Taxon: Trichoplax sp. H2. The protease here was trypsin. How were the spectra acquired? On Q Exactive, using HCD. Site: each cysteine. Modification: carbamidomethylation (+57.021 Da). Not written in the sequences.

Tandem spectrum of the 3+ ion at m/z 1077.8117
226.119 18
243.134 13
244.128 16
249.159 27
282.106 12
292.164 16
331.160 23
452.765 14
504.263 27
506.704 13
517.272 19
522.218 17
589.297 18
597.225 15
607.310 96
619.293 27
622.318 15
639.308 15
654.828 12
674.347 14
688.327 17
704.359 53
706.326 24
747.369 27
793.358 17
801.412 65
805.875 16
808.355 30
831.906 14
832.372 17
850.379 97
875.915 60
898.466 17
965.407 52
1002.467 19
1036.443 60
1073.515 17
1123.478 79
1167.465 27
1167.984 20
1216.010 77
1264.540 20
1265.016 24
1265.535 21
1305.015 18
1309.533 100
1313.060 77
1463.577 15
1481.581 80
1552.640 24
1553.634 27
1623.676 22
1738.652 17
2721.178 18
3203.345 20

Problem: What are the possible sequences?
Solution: LYKDSPPPPQGQNADAAGDGESADGSSDKDEL
Probability correct: 99%
Not ruled out: none

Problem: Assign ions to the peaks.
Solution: internal PQ (226.119), y2-H2O (243.134), y4-NH3 2+ (244.128), a2 (249.159), internal YK (292.164), internal KDS (331.160), y4 (504.263), b5-H2O (589.297), b5 (607.310), y5 (619.293), b12 2+ (654.828), y6-H2O (688.327), b6 (704.359), y6 (706.326), b14 2+ (747.369), y7 (793.358), b7 (801.412), b16-NH3 2+ (831.906), y8-H2O (832.372), y8 (850.379), b17 2+ (875.915), b8 (898.466), y9 (965.407), y10 (1036.443), y11 (1123.478), y24 2+ (1167.465), y25 2+ (1216.010), y26 2+ (1264.540), y13 (1309.533), y27 2+ (1313.060), y15-H2O (1463.577), y15 (1481.581), y16 (1552.640), y16 isotope (1553.634), y17 (1623.676)

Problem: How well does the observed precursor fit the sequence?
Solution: The calculated value is m/z 1077.8114, and the resulting error is +0.3 ppm.

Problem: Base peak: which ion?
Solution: m/z 1309.533 is due to y13, that is, the last 13 residues (GESADGSSDKDEL), charge 1+.